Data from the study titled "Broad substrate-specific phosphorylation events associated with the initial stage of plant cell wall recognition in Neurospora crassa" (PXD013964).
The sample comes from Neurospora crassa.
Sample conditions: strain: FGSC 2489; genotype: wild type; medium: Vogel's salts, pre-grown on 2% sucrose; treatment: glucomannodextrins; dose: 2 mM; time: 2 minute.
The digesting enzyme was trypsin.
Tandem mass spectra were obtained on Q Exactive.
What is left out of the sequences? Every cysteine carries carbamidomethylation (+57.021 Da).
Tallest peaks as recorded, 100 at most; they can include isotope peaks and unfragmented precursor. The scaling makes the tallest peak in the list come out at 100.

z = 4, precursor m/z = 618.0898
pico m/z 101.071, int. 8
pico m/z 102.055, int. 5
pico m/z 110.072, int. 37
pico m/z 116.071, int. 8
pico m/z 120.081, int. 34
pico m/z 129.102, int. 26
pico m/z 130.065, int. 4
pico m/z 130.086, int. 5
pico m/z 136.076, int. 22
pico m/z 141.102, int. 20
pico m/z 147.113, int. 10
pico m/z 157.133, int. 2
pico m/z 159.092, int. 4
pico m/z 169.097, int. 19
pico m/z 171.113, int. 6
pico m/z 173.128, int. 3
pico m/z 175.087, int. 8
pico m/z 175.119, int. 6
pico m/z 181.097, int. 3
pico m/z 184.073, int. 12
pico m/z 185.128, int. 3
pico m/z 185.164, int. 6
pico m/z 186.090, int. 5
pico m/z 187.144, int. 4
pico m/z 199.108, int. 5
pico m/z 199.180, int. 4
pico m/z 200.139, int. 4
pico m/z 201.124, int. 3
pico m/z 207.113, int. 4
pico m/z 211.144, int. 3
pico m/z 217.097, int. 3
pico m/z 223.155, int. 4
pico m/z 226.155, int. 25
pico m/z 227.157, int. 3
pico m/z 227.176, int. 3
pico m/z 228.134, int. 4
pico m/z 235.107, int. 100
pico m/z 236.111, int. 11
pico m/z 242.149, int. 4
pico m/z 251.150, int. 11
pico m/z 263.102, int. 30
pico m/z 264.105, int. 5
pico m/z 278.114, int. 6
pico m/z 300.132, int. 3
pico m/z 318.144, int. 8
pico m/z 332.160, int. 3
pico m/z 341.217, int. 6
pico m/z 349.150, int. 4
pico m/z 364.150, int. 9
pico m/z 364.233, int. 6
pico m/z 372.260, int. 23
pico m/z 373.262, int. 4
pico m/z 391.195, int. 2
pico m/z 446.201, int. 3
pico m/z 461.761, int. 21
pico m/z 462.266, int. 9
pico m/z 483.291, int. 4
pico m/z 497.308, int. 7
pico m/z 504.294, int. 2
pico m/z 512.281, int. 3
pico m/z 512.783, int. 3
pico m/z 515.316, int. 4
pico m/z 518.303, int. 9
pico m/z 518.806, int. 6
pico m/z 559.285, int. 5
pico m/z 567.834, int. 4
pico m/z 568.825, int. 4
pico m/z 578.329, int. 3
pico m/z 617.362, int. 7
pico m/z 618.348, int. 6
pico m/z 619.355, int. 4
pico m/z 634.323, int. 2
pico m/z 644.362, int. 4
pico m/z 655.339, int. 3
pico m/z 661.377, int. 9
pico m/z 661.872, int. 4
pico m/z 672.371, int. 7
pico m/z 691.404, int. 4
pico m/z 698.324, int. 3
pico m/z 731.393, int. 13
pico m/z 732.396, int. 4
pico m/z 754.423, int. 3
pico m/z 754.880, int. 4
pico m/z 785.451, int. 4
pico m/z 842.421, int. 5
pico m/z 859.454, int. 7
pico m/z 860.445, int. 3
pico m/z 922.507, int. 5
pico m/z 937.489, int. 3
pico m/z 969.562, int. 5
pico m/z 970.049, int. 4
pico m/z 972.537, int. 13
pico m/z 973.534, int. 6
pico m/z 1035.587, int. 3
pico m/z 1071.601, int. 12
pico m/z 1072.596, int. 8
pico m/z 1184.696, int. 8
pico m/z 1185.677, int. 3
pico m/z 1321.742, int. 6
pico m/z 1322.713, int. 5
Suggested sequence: DFTPAYNLLIHLVLQSEE(me)PKK (confidence 80%); else DFTPAYNLLIHLVLQSE(me)EPKK (confidence 10%)
Organism: Neurospora crassa
Observed mass: 2468.330 Da
Ion assignments for the leading candidate: 101.071 -> Q immonium, 102.055 -> E immonium, 110.072 -> H immonium, 120.081 -> F immonium, 129.102 -> y1-H2O, 130.086 -> y1-NH3, 136.076 -> Y immonium, 141.102 -> int PA-CO, 147.113 -> y1, 169.097 -> int PA, 171.113 -> int TP-CO, 181.097 -> int TP-H2O, 199.108 -> int TP, 199.180 -> int LL-CO, 200.139 -> int NL-CO, 223.155 -> int IH-CO, 226.155 -> int PK, 227.157 -> int PK isotope, 227.176 -> int LL, 228.134 -> int NL, 235.107 -> a2, 236.111 -> a2 isotope, 242.149 -> int LQ, 251.150 -> int IH, 263.102 -> b2, 264.105 -> b2 isotope, 278.114 -> int YN, 332.160 -> int PAY, 341.217 -> int NLL, 349.150 -> int AYN, 364.150 -> b3, 364.233 -> int LIH, 372.260 -> y3, 373.262 -> y3 isotope, 391.195 -> int YNL, 446.201 -> int PAYN, 497.308 -> y4-H2O, 515.316 -> y4, 559.285 -> int PAYNL, 634.323 -> b11-H2O++, 644.362 -> y5, 661.377 -> y11++, 672.371 -> int PAYNLL, 731.393 -> y6, 732.396 -> y6 isotope, 785.451 -> y20+++, 842.421 -> y7-NH3, 859.454 -> y7, 969.562 -> y16++, 972.537 -> y8, 973.534 -> y8 isotope, 1071.601 -> y9, 1072.596 -> y9 isotope, 1184.696 -> y10, 1321.742 -> y11